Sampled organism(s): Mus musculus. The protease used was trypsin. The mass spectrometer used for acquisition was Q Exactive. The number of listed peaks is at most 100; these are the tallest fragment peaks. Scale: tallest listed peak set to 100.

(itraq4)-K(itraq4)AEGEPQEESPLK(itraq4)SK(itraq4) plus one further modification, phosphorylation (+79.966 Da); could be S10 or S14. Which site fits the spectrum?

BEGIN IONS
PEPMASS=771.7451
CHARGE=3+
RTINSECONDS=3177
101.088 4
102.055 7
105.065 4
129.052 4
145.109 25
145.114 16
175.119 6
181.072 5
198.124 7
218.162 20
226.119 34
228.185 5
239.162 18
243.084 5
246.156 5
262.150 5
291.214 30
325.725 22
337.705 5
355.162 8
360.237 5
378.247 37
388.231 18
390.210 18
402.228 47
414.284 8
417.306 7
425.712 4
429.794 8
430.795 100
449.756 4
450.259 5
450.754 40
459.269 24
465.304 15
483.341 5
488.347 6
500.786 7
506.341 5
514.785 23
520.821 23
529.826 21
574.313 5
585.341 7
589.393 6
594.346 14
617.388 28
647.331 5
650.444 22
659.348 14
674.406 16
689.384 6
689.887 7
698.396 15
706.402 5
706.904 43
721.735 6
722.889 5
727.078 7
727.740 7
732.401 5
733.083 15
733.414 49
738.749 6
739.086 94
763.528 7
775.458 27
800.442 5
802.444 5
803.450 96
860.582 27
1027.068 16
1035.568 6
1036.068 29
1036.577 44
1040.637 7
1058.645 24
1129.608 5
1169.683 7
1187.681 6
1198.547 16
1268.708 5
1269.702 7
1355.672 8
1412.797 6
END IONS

What is seen for y2 at 378.247, y5++ at 430.795 and y5 at 860.582 fits S10 and does not fit S14. The modification resides on S10; written in full, (itraq4)-K(itraq4)AEGEPQEES(ph)PLK(itraq4)SK(itraq4).

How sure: firm
Peak annotations:
| m/z | ion |
|---|---|
| 102.055 | E immonium |
| 145.109 | tag ion |
| 198.124 | int(PQ-CO) |
| 226.119 | int(PQ) |
| 291.214 | y1 |
| 325.725 | y3++ |
| 337.705 | b4++ |
| 355.162 | int(EPQ) |
| 360.237 | y2-H2O |
| 378.247 | y2 |
| 402.228 | b5++ |
| 417.306 | b1 |
| 430.795 | y5++ |
| 450.754 | b6++ |
| 465.304 | y6-H3PO4++ |
| 483.341 | int(PLK(itraq4)) |
| 488.347 | b2 |
| 514.785 | b7++ |
| 529.826 | y7-H3PO4++ |
| 589.393 | a3 |
| 594.346 | y8-H3PO4++ |
| 617.388 | b3 |
| 650.444 | y3 |
| 674.406 | b4 |
| 706.904 | y10-H3PO4++ |
| 739.086 | prec-H3PO4+++ |
| 763.528 | y4 |
| 775.458 | a5 |
| 803.450 | b5 |
| 860.582 | y5 |
| 1058.645 | y7-H3PO4 |
| 1187.681 | y8-H3PO4 |
| 1355.672 | b10-H3PO4 |
| 1412.797 | y10-H3PO4 |